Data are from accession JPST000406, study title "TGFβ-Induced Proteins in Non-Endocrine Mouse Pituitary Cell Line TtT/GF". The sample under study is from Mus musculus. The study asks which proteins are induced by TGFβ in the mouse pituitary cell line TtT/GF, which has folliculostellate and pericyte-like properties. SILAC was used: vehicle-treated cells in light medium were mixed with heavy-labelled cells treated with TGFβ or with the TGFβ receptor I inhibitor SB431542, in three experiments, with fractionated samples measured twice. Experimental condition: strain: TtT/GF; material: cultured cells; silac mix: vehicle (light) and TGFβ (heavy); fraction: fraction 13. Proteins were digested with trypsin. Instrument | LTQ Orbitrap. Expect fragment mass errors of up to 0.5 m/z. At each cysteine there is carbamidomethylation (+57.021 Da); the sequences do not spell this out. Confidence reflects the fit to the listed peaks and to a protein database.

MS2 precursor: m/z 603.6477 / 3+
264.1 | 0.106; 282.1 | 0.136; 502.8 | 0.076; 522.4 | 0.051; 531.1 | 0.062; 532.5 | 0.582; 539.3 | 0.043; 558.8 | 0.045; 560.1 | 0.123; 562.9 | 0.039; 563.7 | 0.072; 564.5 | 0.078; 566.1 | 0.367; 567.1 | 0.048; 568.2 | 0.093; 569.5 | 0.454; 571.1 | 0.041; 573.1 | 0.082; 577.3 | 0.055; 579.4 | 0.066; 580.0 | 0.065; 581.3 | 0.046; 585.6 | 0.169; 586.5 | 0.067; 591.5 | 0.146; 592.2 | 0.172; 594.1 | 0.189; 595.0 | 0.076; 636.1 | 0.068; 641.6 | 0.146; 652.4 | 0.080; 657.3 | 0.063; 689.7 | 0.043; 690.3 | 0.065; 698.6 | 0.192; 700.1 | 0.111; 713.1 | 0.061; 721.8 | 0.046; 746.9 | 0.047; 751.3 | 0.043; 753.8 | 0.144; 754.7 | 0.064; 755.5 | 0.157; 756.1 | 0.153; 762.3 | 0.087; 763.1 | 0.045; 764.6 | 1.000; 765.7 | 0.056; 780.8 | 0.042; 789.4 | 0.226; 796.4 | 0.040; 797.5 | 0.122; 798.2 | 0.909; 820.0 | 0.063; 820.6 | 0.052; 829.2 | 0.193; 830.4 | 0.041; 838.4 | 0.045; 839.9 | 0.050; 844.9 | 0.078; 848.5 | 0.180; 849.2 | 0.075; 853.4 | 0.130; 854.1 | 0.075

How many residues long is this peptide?
Length: 15 residues.

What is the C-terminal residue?
Lysine (K).

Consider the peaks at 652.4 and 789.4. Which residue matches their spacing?
The spacing comes out at 137.0. That corresponds to histidine (H), residue mass 137.1.

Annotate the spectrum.
y(2) (282.1), y(4) (539.3), y(5) (652.4), y(6) (789.4), y(9)²⁺ (573.1), y(10)²⁺ (641.6), y(11)²⁺ (698.6), y(12)²⁺ (762.3), y(13)²⁺ (798.2), y(13)³⁺ (532.5), y(14)²⁺ (848.5), y(14)³⁺ (566.1), b(10)²⁺ (579.4), b(12)²⁺ (700.1), b(13)²⁺ (764.6), b(14)²⁺ (829.2), y(2)-H2O (264.1), b(13)-H2O²⁺ (755.5)

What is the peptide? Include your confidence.
1) LTAQNHQNLHIQEEK[Label:13C(6)], almost certain, 99%

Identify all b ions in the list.
b10, b12, b13 and b14.

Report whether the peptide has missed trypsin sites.
Zero missed sites.

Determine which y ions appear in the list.
y2, y4, y5, y6, y9, y10, y11, y12, y13 and y14.